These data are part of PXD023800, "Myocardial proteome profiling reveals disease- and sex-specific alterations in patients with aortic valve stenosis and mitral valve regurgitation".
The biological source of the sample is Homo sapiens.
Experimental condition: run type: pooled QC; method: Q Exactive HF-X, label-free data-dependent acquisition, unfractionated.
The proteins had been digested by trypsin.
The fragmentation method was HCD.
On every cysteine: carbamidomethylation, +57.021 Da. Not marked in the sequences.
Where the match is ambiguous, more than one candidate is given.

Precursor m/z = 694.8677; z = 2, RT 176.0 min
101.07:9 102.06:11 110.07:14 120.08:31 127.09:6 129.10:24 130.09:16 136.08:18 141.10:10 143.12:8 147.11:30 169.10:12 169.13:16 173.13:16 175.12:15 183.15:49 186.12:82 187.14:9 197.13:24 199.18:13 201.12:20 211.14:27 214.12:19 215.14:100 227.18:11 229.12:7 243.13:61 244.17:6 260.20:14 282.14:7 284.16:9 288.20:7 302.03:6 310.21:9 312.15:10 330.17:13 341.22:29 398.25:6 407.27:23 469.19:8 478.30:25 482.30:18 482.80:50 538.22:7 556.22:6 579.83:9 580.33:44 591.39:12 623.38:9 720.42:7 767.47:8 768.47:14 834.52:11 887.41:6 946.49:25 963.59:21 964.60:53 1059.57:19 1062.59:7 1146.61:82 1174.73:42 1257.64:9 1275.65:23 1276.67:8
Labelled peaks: {"y1+ +K": 147.11, "y2+ +L": 260.20, "y3+ +F": 407.27, "y4+ +A": 478.30, "y5+ +I": 591.39, "y8+ +N(-nh3)EE": 946.49, "y9+ +L": 1059.57, "y10+ +S": 1146.61, "y11+ +E": 1275.65, "b2+ +IE": 243.13, "b3+ +S": 330.17, "y1-H2O+": 129.10, "y1-NH3+": 130.09, "y11-H2O+": 1257.64, "b3-H2O+": 312.15, "a2+": 215.14, "internal-LN(-nh3)EE": 469.19, "imm E": 102.06, "imm F": 120.08}
Proposed peptide: IESLN(-nh3)EEIAFLK (more likely than not, 75%)
Neutral mass: 1387.721 Da